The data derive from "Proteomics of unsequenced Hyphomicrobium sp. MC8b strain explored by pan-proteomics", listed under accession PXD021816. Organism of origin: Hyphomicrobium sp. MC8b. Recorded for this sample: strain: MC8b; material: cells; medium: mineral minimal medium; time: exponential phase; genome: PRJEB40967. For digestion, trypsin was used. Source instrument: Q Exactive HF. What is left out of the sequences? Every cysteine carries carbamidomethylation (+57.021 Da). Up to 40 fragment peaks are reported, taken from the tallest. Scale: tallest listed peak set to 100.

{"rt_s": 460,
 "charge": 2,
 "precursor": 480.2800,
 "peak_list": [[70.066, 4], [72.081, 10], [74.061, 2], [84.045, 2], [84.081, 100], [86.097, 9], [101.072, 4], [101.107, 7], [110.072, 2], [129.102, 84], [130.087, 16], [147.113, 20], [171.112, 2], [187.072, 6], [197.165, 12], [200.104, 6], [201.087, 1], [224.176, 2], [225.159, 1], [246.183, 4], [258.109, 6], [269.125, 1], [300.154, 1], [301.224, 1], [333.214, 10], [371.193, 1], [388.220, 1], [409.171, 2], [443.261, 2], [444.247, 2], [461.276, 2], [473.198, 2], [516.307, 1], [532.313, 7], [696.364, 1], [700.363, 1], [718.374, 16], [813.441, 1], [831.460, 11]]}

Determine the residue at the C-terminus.
That is lysine (K).

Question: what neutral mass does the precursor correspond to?
That works out to 958.545 Da: (m/z − 1.00728) × 2.

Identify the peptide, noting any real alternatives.
KLGQ(deam)AQSVK [confident, 98%]

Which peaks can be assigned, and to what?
{"V immonium": 72.081, "Q-NH3 immonium": 84.045, "K-NH3 immonium": 84.081, "L/I immonium": 86.097, "Q immonium": 101.072, "a1": 101.107, "y1-H2O": 129.102, "y1-NH3": 130.087, "y1": 147.113, "b2-H2O": 224.176, "b2-NH3": 225.159, "y2": 246.183, "int. GQ(deam)A": 258.109, "int. LGQ(deam)": 300.154, "y3": 333.214, "int. LGQ(deam)A": 371.193, "y4-H2O": 443.261, "y4-NH3": 444.247, "y4": 461.276, "y5": 532.313, "b7-H2O": 696.364, "y7-H2O": 700.363, "y7": 718.374, "b8": 813.441, "y8": 831.460}

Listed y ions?
y1, y2, y3, y4, y5, y7 and y8.

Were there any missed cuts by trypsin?
1, after K1.

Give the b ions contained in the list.
b8.

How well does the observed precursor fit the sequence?
The calculated m/z equals 480.2796; accordingly, the error equals +0.7 ppm.